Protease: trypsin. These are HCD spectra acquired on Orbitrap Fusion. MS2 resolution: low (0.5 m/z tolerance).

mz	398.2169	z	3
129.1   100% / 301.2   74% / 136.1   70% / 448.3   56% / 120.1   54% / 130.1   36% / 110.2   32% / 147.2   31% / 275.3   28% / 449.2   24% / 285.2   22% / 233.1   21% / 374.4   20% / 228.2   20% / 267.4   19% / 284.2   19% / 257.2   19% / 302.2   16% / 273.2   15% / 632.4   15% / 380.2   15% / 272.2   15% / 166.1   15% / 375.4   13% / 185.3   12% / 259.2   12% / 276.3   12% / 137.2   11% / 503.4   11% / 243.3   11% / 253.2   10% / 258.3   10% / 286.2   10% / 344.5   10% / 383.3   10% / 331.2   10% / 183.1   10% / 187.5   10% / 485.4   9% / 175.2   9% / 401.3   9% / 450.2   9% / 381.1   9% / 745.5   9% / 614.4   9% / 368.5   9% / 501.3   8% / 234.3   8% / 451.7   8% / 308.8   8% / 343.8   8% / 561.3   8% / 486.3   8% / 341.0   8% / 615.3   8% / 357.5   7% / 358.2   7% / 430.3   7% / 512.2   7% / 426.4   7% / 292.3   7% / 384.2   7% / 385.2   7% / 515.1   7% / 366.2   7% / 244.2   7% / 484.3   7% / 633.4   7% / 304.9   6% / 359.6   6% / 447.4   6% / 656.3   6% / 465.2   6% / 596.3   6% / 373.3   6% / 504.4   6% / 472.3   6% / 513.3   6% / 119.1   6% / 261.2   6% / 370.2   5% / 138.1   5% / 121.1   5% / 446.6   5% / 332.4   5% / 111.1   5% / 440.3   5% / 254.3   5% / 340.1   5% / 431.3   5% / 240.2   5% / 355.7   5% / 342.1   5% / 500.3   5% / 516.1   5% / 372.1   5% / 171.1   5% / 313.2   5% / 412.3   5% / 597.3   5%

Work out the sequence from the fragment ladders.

Neutral precursor mass: 1191.629 Da, from m/z 398.2169 at charge 3+.

Start at 19.018 (water plus a proton) and follow the y series from the C-terminus:
y1 147.2: +128.2 = K/Q
y2 275.3: +128.1 = K/Q
y3 374.4: +99.1 = V
y4 503.4: +129.0 = E
y5 632.4: +129.0 = E
y6 745.5: +113.1 = L/I
Gap from the last y ion to MH+: 447.1 = an unread stretch

The b series goes from the N-terminus, and its starting value is a proton (1.007):
b2 301.2: +300.2 = a gap that may be H + Y, or N + W (this step gives no order)
b3 448.3: +147.1 = F
b4 561.3: +113.0 = L/I

Sequence with mass gaps: [300.2 Da]FLEEV(K/Q)(K/Q). L stands for leucine or isoleucine, which have the same mass.

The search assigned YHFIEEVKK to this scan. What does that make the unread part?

300.2 Da is YH, whose residues add up to 300.122.
Its calculated mass is 1191.629 Da, and the precursor gives 1191.629.

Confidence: very high
Fragment assignments: 129.1 is y1-H2O, 301.2 is b2, 136.1 is immonium Y, 448.3 is b3, 120.1 is immonium F, 110.2 is immonium H, 147.2 is y1, 275.3 is y2, 374.4 is y3, 257.2 is y2-H2O, 273.2 is a2, 632.4 is y5, 272.2 is b4-H2O++, 503.4 is y4, 401.3 is b6-H2O++, 745.5 is y6, 561.3 is b4, 633.4 is y5 13C, 373.3 is y6++